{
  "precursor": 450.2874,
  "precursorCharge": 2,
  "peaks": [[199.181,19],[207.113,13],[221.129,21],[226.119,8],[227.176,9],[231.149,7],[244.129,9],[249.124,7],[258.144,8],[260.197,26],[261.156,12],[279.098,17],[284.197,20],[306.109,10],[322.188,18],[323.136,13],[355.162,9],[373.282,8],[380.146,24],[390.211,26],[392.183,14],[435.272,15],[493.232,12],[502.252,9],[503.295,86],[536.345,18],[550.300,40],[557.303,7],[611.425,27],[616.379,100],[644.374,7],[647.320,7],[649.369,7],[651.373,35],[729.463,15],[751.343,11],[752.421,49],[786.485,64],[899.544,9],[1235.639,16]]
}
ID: LGIILTNR (confident, 99%)
Chemical formula: C40H74N12O11
Monoisotopic mass: 898.5600 Da
Mass error: +0.3 ppm
Share of listed intensity explained: 41%
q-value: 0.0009
Source protein: Pro-apoptotic serine protease NMA111 (NMA111, P53920)
Protein positions: 113-120
Identified fragments: 616.379 is y5, 503.295 is y4, 786.485 is y7, 390.211 is y3, 284.197 is b3, 199.181 is internal II-CO, 729.463 is y6, 227.176 is internal II

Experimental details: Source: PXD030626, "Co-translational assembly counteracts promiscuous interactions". Sampled organism(s): Saccharomyces cerevisiae. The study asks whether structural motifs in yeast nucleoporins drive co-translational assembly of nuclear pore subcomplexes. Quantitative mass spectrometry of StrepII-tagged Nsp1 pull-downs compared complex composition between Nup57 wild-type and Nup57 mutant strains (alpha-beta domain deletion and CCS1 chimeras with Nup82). The sample was digested using trypsin. The instrument used was Orbitrap Fusion Lumos. Processing: isotope clusters collapsed and converted to charge 1; other peaks left as measured.